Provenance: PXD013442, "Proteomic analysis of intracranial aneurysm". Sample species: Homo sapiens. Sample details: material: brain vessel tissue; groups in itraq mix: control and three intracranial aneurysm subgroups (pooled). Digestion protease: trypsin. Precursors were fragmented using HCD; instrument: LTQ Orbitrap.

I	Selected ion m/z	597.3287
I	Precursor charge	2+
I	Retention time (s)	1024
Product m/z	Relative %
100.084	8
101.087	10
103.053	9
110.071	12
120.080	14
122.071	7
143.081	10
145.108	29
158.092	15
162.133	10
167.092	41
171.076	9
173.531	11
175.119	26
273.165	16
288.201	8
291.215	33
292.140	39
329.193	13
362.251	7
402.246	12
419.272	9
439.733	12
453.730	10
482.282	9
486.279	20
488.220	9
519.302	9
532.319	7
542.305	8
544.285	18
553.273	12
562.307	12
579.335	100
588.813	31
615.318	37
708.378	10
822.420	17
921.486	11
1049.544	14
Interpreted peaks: y4 = 579.335; internal PH[Carbamidomethyl] = 292.140; b4 = 615.318; precursor-NH3^2+ = 588.813; intact tag = 145.108; y1 = 175.119; b3 = 486.279; y6 = 822.420; b1 = 273.165; y1-NH3 = 158.092; immonium H = 110.071; y4-NH3 = 562.307; y7 = 921.486; y5 = 708.378; b6^2+ = 453.730; y3 = 482.282; y2 = 288.201
Proposed peptide: [iTRAQ4plex]-QVNEPH[Carbamidomethyl]IR
Chance of being right: 90%
Theoretical neutral mass: 1192.6435 Da
Precursor error: -0.5 ppm
Backbone bonds with an ion: 7 of 7
From protein: Collagen alpha-1(VI) chain (COL6A1, P12109)
Position in protein: 977-984
Organism: Homo sapiens
Stretches of unproven order: none